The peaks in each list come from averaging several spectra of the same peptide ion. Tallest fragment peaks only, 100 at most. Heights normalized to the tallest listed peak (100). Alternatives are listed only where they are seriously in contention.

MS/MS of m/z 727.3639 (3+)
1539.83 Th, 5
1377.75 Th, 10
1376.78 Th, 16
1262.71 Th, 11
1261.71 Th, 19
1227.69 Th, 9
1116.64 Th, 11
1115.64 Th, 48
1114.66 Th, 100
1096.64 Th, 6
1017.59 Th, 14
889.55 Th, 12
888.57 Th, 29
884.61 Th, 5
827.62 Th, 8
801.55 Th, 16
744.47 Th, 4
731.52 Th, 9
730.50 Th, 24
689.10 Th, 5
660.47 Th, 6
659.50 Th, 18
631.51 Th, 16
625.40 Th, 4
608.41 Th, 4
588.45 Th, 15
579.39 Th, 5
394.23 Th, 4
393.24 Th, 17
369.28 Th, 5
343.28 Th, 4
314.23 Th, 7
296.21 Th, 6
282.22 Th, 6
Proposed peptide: GVASVINYDFPESAAAYIHR
Est. probability: 0.99
Next best: none in contention
PTMs: none | Molecular formula: C99H146N26O30 | Theoretical neutral mass: 2179.0698 Da | Cleavages seen: 11 of 19 | Order taken from the database: G1-I6, Y17-R20
Ion assignments:
- y4, 588.45
- y5, 659.50
- y6, 730.50
- y7, 801.55
- y8, 888.57
- y9, 1017.59
- y10, 1114.66
- y11, 1261.71
- y11++, 631.51
- y12, 1376.78
- y12++, 689.10
- y13, 1539.83
- y14++, 827.62
- y10-H2O, 1096.64
- y5 iso1, 660.47
- y6 iso1, 731.52
- y8 iso1, 889.55
- y10 iso1, 1115.64
- y11 iso1, 1262.71
- y12 iso1, 1377.75

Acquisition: The sample was obtained from Zea mays. Note that fragmentation was by HCD. Fragment m/z values are accurate only to about 0.5.